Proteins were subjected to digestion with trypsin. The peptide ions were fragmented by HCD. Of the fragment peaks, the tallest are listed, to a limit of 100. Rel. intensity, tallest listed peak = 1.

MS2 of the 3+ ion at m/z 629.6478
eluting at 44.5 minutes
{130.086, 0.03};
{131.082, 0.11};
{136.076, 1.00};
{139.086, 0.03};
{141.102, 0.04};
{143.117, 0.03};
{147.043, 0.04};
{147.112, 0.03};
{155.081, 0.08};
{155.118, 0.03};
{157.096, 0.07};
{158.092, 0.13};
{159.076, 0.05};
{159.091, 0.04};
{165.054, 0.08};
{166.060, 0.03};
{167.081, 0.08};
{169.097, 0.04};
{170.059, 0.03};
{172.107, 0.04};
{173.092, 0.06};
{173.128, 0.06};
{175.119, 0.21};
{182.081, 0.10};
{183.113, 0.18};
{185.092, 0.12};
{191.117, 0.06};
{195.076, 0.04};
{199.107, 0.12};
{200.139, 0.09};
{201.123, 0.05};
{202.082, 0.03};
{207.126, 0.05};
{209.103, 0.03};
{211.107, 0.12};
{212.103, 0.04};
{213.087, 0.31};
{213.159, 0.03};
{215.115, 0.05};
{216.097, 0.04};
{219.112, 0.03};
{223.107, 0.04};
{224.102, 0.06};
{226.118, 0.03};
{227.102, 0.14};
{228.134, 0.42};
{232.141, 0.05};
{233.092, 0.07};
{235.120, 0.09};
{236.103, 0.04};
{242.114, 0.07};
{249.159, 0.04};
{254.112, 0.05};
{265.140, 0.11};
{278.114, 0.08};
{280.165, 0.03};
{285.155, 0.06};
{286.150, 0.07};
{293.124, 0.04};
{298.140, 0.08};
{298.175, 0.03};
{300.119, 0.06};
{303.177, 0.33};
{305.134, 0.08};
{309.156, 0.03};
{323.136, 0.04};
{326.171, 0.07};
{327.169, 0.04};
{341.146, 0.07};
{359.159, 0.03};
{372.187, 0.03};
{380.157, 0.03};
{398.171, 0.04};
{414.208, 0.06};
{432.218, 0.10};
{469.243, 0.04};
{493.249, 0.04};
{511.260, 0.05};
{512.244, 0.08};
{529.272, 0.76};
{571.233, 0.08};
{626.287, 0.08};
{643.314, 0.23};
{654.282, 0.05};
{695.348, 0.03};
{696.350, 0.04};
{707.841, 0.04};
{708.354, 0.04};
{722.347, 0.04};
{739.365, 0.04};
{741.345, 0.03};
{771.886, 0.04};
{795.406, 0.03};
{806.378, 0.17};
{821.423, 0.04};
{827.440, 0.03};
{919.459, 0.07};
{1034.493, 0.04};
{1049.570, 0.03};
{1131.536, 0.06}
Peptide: LNIGPSSSPDIYNPEAGR
Posterior probability: 0.99
Formula: C81H127N23O29 | Calculated monoisotopic mass: 1885.9170 Da | Error: +2.4 ppm | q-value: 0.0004 | Residues whose order the peaks leave open: L1-N2, I3-S8
Fragment assignments:
imm. Y 136.076
y5 529.272
b2 228.134
y3 303.177
PD internal 213.087
y6 643.314
y1 175.119
y7 806.378
PE internal 227.102
y1-NH3 158.092
b2-NH3 211.107
PS internal 185.092
PE-CO internal 199.107
y5++ 265.140
y4 432.218
a2 200.139
y5-NH3 512.244
PS-H2O internal 167.081
PSSSPD internal 571.233
YN internal 278.114
y6-NH3 626.287
PEA internal 298.140
GP internal 155.081
y8 919.459
PDI internal 326.171
GPS internal 242.114
PS-CO internal 157.096
y3-NH3 286.150
NPE internal 341.146
y4-H2O 414.208
GPS-H2O internal 224.102
SPD internal 300.119
y10 1131.536
NIG internal 285.155
y2-NH3 215.115
y2 232.141
y5-H2O 511.260
NP internal 212.103
y9 1034.493
NPE-H2O internal 323.136
b8-NH3 739.365
PSSS internal 359.159